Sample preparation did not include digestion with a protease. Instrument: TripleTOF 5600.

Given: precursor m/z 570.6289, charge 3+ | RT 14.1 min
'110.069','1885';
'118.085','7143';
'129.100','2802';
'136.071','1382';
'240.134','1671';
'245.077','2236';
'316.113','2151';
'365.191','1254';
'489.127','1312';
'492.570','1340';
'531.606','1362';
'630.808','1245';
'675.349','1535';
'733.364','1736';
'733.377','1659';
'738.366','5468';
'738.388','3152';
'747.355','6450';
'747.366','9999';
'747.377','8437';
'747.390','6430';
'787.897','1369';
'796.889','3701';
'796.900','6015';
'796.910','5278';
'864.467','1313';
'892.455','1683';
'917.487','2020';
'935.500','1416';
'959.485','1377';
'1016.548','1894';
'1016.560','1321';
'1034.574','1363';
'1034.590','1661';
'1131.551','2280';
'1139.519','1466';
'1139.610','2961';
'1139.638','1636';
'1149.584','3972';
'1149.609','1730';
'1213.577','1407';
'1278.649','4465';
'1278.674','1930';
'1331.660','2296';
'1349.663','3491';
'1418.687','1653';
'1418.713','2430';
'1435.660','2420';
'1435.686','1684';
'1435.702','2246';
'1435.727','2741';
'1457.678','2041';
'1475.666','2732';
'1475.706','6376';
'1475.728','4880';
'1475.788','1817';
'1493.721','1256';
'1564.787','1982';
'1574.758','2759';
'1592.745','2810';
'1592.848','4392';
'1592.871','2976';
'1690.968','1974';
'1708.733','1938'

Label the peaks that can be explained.
mz,ion
118.085,y1 +V
959.485,y10
864.467,b7
935.500,b8 +A
1034.574,b9 +V
1149.584,b10 +D
1278.649,b11 +E
1349.663,b12 +A
675.349,b12²⁺
1493.721,b14 +SG
747.366,b14²⁺
1592.745,b15 +V
796.900,b15²⁺
1435.702,y14-NH3
240.134,b2-H2O
733.364,b6-H2O
917.487,b8-H2O
1016.548,b9-H2O
1131.551,b10-H2O
630.808,b11-H2O²⁺
1331.660,b12-H2O
1418.687,b13-H2O
1475.706,b14-H2O
738.366,b14-H2O²⁺
1574.758,b15-H2O
787.897,b15-H2O²⁺
1564.787,a15
245.077,DE internal
316.113,DEA internal
365.191,LNH internal
110.069,imm. H

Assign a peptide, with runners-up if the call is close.
EKELNHLAVDEASGVV - very high

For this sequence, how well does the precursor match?
Since the calculated m/z is 570.6283, the error works out to +1.0 ppm.

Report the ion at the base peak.
m/z: 747.366 | Ion: b14²⁺ | Description: the first 14 residues (EKELNHLAVDEASG), charge 2+